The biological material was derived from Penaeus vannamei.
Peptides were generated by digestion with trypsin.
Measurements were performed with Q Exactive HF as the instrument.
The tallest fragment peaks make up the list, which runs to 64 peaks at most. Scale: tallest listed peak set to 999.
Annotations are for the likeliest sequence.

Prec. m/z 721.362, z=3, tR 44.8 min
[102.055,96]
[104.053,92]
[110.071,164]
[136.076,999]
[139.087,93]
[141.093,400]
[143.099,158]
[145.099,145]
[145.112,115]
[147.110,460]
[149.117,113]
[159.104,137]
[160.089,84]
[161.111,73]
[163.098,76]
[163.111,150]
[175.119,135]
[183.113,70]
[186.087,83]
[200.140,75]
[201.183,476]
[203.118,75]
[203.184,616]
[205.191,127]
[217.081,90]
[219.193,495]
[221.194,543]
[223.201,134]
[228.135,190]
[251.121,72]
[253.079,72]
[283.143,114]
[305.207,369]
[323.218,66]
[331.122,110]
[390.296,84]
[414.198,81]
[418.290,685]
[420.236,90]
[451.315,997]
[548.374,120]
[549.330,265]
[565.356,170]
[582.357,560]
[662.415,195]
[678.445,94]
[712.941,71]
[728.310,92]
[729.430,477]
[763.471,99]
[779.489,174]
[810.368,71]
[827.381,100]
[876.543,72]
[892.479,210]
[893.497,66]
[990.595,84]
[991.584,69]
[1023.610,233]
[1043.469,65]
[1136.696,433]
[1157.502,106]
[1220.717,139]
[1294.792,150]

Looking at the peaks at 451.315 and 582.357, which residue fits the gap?
The gap comes to 131.042. The residue that fits is methionine (M), residue mass 131.040.

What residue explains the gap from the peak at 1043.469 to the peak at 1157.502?
That is a gap of 114.033, so it matches asparagine (N) (residue mass 114.043).

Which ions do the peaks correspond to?
451.315 [y1]; 582.357 [y2]; 729.430 [y3]; 892.479 [y4]; 228.135 [b2]; 414.198 [b4]; 728.310 [b7]; 827.381 [b8]; 1043.469 [b10]; 1157.502 [b11]; 810.368 [b8-NH3]; 200.140 [a2]; 331.122 [internal SEN]; 102.055 [imm. E]; 104.053 [imm. M]; 136.076 [imm. Y]

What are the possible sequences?
INADGQEVSENLYFMK(+304.21) (0.99)

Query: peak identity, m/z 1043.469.
m/z 1043.469 corresponds to b10, i.e. the first 10 residues (INADGQEVSE), charge 1+.

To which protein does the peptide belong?
Ubiquitin carboxyl-terminal hydrolase (C7M84_021681, A0A3R7LP93), residues 30 to 45.